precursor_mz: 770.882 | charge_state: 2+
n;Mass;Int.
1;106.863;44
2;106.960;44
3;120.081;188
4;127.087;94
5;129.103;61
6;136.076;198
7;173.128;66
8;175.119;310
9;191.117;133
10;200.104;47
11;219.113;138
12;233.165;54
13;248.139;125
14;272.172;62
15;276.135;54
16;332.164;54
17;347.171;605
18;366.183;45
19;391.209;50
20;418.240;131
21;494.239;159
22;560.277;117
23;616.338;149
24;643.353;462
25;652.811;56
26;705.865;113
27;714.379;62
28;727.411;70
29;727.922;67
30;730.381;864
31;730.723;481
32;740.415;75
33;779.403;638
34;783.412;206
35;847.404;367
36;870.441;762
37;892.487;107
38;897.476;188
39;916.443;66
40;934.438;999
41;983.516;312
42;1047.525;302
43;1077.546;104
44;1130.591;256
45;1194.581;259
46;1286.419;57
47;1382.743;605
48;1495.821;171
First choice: FAQFISGM[+15.9949]PQGSVR
ID confidence: confident
PTMs: oxidation on M8
Chemical formula: C68H105N19O20S
Monoisotopic mass: 1539.7504 Da
Explained intensity: 50%
Protein match: Exopolyphosphatase (ppx, Q9S605)
Location: 77-90
Species: Pseudomonas aeruginosa
Neutral mass: 1539.749 Da
Ions assigned:
120.081,immonium F
175.119,y1
191.117,a2
219.113,b2
347.171,b3
418.240,y4
494.239,b4
643.353,y6
783.412,y8-CH4SO
847.404,y8
870.441,y9-CH4SO
934.438,y9
1047.525,y10
1130.591,y11-CH4SO
1194.581,y11

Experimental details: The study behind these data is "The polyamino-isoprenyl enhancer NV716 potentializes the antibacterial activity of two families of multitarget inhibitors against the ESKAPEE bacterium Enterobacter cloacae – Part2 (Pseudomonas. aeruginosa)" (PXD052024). Sample: Pseudomonas aeruginosa BWHPSA046. Sample conditions: strain: PAO1; material: total cell lysate; extract: streptavidin enrichment of desthiobiotin-clicked proteins. Protease: trypsin. Run on Q Exactive Plus. Fragments with a clear isotope pattern were recalculated as singly charged ions.